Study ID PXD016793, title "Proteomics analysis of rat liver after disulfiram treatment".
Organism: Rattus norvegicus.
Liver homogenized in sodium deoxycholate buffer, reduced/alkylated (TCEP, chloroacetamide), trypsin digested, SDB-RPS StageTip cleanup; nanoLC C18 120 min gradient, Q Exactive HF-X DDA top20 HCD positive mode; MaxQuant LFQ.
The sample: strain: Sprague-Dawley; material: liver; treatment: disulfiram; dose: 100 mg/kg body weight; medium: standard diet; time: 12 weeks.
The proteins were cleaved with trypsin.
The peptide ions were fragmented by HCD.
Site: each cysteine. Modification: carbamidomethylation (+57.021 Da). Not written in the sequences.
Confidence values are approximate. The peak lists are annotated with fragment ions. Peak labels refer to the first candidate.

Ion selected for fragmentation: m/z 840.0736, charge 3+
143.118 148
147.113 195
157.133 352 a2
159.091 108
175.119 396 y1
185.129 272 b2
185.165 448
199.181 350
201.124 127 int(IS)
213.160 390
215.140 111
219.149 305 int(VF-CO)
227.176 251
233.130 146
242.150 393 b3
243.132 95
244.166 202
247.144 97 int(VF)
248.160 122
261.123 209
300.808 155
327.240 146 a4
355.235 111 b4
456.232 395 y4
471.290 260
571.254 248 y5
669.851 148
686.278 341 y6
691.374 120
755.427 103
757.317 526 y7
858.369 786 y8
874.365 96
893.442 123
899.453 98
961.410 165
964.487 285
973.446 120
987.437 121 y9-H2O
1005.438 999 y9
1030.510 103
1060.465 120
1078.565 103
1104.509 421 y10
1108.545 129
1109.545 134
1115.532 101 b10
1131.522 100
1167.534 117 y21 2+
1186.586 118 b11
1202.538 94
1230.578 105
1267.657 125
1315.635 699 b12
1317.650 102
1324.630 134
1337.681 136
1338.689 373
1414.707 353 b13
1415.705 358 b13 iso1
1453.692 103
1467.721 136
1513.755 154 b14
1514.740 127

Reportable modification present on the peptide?
Yes. Present: deamidation on N18.

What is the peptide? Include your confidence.
ALGISPFHEYAEVVFTAN[+0.9840]DSGHR
Estimated confidence: 0.98

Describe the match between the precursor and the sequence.
Calculated m/z 840.0714 implies an error of +2.6 ppm.

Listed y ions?
y1, y4, y5, y6, y7, y8, y9, y10 and y21.

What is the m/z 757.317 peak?
The annotation at m/z 757.317 is y7, which stands for the last 7 residues (ANDSGHR), charge 1+.